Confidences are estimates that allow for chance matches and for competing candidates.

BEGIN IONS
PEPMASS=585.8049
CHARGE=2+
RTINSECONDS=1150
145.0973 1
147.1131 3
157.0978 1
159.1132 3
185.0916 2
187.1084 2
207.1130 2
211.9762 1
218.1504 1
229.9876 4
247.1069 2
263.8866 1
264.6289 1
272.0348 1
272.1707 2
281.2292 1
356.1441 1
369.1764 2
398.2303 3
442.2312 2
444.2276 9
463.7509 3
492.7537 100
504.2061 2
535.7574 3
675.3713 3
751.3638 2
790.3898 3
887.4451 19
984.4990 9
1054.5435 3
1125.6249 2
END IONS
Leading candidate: VSPPDTVEQAK (0.99)
Formula: C50H83N13O19 | Calculated monoisotopic mass: 1169.5928 Da | Precursor error: +2.1 ppm | Share of listed intensity explained: 80% | Observed mass: 1169.595 Da
Peaks accounted for: 147.11 y1, 157.10 internal SP-CO, 159.11 a2, 185.09 internal SP, 187.11 b2, 218.15 y2, 444.23 y8²⁺, 492.75 y9²⁺, 675.37 y6, 790.39 y7, 887.45 y8, 984.50 y9

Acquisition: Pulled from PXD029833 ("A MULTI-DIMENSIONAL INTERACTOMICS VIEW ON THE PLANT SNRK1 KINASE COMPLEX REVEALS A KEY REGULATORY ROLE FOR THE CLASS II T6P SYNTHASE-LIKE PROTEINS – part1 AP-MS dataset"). Species sampled: Arabidopsis thaliana. Proteins were subjected to digestion with trypsin.